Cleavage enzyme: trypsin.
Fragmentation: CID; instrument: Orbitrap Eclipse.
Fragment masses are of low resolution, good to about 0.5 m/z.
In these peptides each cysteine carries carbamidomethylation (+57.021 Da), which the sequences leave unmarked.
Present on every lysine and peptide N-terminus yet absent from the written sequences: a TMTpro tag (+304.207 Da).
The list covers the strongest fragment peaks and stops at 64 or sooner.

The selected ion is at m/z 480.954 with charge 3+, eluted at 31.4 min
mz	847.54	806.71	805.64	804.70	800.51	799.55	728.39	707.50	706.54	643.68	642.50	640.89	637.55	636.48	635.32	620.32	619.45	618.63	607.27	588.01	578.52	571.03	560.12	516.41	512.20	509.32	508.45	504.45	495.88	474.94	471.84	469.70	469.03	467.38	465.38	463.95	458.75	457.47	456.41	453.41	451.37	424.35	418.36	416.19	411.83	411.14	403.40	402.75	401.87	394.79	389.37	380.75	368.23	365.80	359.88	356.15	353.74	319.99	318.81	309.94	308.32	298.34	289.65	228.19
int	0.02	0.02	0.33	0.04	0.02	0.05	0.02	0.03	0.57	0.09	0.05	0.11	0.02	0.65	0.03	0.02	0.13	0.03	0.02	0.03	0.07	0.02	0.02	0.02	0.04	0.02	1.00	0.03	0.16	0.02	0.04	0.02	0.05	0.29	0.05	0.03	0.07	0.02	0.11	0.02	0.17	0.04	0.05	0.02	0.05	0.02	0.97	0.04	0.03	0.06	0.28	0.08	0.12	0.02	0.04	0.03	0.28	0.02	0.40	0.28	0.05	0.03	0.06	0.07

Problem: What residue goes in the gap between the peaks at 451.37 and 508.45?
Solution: The gap comes to 57.08. The residue that fits is glycine (G), residue mass 57.02.

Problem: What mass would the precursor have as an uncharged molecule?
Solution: 1439.840 Da, found by subtracting 1.00728 from the m/z and multiplying the difference by 3.

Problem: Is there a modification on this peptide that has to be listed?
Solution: None.

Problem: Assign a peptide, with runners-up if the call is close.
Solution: ICQVQGK
Confidence: very strong, 99%

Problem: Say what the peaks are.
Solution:
318.81 → y3++
353.74 → b3++
368.23 → y4++
403.40 → b4++
418.36 → b1+
451.37 → y1+
467.38 → b5++
495.88 → b6++
508.45 → y2+
509.32 → y2+ isotope
578.52 → b2+
619.45 → y3-NH3+
620.32 → y3-NH3+ isotope
636.48 → y3+
637.55 → y3+ isotope
706.54 → b3+
707.50 → b3+ isotope
805.64 → b4+
806.71 → b4+ isotope

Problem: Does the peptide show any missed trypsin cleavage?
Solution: None.

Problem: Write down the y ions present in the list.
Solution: y1, y2, y3 and y4.

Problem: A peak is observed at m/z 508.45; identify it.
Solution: What appears at m/z 508.45 is y2+, namely the last 2 residues (GK), charge 1+.